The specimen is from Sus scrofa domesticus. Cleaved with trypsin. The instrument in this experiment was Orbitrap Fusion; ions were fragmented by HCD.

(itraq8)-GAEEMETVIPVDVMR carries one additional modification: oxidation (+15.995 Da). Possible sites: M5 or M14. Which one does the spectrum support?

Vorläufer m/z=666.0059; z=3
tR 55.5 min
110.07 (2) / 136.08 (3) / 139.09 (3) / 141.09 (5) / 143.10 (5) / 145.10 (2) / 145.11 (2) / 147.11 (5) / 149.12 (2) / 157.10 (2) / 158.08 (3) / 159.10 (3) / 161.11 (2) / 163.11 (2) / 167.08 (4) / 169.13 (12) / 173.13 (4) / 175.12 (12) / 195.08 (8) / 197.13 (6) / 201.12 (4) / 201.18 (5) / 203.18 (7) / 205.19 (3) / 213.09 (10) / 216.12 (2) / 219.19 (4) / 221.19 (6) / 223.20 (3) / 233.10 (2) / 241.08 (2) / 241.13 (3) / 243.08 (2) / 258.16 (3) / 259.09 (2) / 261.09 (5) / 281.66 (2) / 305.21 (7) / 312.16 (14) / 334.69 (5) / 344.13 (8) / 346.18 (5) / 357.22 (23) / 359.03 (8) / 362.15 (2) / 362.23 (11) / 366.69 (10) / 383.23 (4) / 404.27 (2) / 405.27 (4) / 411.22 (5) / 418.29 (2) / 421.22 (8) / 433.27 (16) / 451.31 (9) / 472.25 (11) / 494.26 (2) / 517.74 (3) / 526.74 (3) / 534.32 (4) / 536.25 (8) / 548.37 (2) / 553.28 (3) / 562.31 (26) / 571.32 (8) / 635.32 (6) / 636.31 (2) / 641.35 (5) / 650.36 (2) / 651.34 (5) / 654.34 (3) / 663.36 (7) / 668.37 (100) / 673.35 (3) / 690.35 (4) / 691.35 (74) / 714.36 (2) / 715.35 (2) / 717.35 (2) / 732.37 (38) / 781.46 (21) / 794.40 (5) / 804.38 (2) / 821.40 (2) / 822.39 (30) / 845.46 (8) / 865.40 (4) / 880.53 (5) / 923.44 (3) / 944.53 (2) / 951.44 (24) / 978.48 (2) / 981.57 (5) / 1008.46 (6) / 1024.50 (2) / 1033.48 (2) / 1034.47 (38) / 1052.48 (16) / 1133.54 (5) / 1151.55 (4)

Site = M14; peptide = (itraq8)-GAEEMETVIPVDVM(ox)R. M14, not M5, is consistent with y6 at 732.37, b5 at 822.39 and b6 at 951.44.

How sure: firm
Peak annotations:
m/z 169.13: PV-CO internal
m/z 173.13: TV-CO internal
m/z 175.12: y1
m/z 197.13: PV internal
m/z 201.12: TV internal
m/z 233.10: EM-CO internal
m/z 241.08: EE-H2O internal
m/z 243.08: EM-H2O internal
m/z 258.16: y2-CH4SO
m/z 259.09: EE internal
m/z 261.09: EM internal
m/z 312.16: PVD internal
m/z 334.69: y6-CH4SO^2+
m/z 357.22: y3-CH4SO
m/z 362.23: b1
m/z 366.69: y6^2+
m/z 405.27: a2
m/z 411.22: PVDV internal
m/z 421.22: y3
m/z 433.27: b2
m/z 472.25: y4-CH4SO
m/z 534.32: a3
m/z 536.25: y4
m/z 562.31: b3
m/z 571.32: y5-CH4SO
m/z 635.32: y5
m/z 663.36: a4
m/z 668.37: y6-CH4SO
m/z 673.35: b4-H2O
m/z 691.35: b4
m/z 714.36: y6-H2O
m/z 715.35: y6-NH3
m/z 732.37: y6
m/z 781.46: y7-CH4SO
m/z 794.40: a5
m/z 804.38: b5-H2O
m/z 822.39: b5
m/z 845.46: y7
m/z 880.53: y8-CH4SO
m/z 923.44: a6
m/z 944.53: y8
m/z 951.44: b6
m/z 981.57: y9-CH4SO
m/z 1024.50: a7
m/z 1034.47: b7-H2O
m/z 1052.48: b7
m/z 1133.54: b8-H2O
m/z 1151.55: b8